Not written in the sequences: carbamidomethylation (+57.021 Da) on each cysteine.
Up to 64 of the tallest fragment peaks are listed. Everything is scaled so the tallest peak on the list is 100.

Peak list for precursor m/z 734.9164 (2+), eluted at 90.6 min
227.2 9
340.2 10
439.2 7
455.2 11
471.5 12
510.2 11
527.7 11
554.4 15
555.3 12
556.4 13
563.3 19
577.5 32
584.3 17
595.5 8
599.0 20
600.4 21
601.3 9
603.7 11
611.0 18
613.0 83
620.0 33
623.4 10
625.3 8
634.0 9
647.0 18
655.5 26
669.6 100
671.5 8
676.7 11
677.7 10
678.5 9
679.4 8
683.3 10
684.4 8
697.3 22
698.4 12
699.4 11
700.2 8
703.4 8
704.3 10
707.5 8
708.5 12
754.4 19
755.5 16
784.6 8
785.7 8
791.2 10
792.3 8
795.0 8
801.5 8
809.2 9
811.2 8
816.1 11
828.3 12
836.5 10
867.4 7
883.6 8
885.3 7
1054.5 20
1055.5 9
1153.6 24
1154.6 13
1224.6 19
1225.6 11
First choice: DKKVEDPEIVALL
Match probability: 99%
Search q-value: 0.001
Observed mass: 1467.818 Da
Termini: one end was not made by the enzyme
Ions assigned: 669.6 = b_12^2 | 613.0 = b_11^2 | 577.5 = b_10^2 | 1153.6 = b_10 | 697.3 = b_6-H2O | 600.4 = b_5 | 1054.5 = b_9 | 1224.6 = b_11 | 754.4 = y_7 | 1154.6 = b_10 M+1 | 1225.6 = b_11 M+1 | 601.3 = b_5 M+1 | 1055.5 = b_9 M+1 | 227.2 = y_2-H2O or b_2-NH3

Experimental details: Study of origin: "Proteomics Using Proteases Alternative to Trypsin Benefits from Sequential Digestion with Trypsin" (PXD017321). Sample origin: Schizosaccharomyces pombe OY26. Recorded for this sample: strain: oy26; material: whole cell lysate; extract: in-gel digest with AspN. Proteins were proteolysed with Asp-N. These are CID spectra acquired on LTQ Orbitrap Elite. Expect fragment mass errors of up to 0.5 m/z.